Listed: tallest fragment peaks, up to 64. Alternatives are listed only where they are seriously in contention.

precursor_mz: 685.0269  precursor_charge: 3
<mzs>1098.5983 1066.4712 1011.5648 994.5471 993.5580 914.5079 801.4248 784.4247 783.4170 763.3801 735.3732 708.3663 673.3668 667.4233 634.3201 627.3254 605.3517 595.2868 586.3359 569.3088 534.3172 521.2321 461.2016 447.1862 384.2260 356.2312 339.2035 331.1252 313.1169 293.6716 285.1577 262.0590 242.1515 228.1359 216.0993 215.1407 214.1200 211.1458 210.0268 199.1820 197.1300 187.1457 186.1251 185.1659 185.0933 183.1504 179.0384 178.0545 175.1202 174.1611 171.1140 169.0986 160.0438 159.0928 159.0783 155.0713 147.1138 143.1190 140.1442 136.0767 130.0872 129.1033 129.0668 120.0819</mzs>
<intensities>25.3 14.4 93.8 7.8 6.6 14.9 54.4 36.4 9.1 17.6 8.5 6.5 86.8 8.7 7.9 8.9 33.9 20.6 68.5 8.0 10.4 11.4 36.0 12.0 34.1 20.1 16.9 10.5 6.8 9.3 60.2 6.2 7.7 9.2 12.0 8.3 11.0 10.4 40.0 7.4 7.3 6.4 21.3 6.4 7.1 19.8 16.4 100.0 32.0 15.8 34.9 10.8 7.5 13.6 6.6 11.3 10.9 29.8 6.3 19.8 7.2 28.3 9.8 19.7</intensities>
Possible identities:
- GLNVIGASDQSPLQSPSNLR	firm, 99%
Mods: none; Calculated mass: 2052.0600 Da; Mass error: -0.5 ppm; Explained intensity: 56%; Bond coverage: 10 of 19; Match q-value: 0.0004; Protein match: Pleckstrin homology domain-containing family A member 5 (PLEKHA5, Q9HAU0); Species: Homo sapiens; Neutral mass: 2052.059 Da; Residues the ladder does not order: G1-L2, I5-Q10, P16-L19
Identified fragments: y1 175.1202; y5 586.3359; y5++ 293.6716; y6 673.3668; y7 801.4248; y8 914.5079; y9 1011.5648; y10 1098.5983; b2 171.1140; b3 285.1577; b4 384.2260; y5-NH3 569.3088; y7-H2O 783.4170; y9-H2O 993.5580; y9-NH3 994.5471; a2 143.1190; a4 356.2312; int GA 129.0668; int AS 159.0783; int PL-CO 183.1504; int SP 185.0933; int NV-CO 186.1251; int PL 211.1458; int NV 214.1200; int QS 216.0993; int LN 228.1359; int LQ 242.1515; int SDQ-H2O 313.1169; int SDQ 331.1252; int PLQ 339.2035

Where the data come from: Organism: Homo sapiens. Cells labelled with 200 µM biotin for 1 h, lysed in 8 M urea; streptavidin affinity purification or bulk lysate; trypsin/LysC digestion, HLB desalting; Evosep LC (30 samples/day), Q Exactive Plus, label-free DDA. Experimental condition: strain: Jurkat clone E6-1; material: cells; medium: RPMI-1640 with 10% FBS. Peptides were generated by digestion with trypsin. Where isotope peaks gave a fragment's charge, it was converted to its singly charged m/z.